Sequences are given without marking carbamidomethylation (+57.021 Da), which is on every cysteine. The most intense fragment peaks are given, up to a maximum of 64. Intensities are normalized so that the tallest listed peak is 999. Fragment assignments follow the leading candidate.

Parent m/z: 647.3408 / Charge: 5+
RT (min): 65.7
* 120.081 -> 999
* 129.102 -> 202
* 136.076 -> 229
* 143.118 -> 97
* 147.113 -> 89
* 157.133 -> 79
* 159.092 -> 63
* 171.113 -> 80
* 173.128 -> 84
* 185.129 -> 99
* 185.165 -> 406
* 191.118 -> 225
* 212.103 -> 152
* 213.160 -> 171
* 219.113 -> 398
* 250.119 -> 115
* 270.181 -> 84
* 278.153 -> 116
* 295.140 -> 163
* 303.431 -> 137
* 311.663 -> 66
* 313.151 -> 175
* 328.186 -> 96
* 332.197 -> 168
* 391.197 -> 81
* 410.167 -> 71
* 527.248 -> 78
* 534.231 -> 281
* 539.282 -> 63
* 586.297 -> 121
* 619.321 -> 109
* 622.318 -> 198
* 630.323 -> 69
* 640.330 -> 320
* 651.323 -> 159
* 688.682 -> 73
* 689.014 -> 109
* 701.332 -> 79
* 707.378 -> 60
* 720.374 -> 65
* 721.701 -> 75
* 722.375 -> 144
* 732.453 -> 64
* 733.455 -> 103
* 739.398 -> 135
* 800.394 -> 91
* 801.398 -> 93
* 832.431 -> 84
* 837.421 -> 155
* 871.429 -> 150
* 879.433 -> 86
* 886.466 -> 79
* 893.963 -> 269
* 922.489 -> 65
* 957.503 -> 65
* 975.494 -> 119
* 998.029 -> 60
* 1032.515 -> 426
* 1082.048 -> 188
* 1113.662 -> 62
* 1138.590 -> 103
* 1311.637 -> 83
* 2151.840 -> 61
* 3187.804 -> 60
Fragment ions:
  147.113 y1
  278.153 y2
  651.323 y5
  1311.637 y10
  720.374 y11++
  837.421 y13++
  893.963 y14++
  975.494 y15++
  1032.515 y16++
  688.682 y16+++
  1082.048 y17++
  721.701 y17+++
  1138.590 y18++
  213.160 b2
  328.186 b3
  539.282 b5
  640.330 b6
  739.398 b7
  886.466 b8
  957.503 b9
  129.102 y1-H2O
  622.318 b6-H2O
  722.375 b7-NH3
  185.165 a2
  157.133 AL-CO internal
  185.129 AL internal
  191.118 FA-CO internal
  212.103 PN internal
  219.113 FA internal
  295.140 PNT-H2O internal
  313.151 PNT internal
  332.197 FAL internal
  391.197 NYI internal
  630.323 PNTVFA internal
  120.081 F immonium
  136.076 Y immonium
  159.092 W immonium
  689.014 y16+++ iso1
Proposed peptides: {"VLDPNTVFALVNYISFKGKW(diox)EKPFEMK": "fairly high"}
Mods: dioxidation on W20
Monoisotopic mass: 3231.6678 Da
Error: -0.1 ppm
Matched intensity: 74%
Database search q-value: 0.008

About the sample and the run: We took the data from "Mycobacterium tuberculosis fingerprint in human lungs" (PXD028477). The study's record names Homo sapiens and Mycobacterium tuberculosis H37Rv. Conditions of this sample: material: exhaled breath condensate; extract: total protein, trypsin digest. Protein cleavage by trypsin. Acquired on Q Exactive HF-X.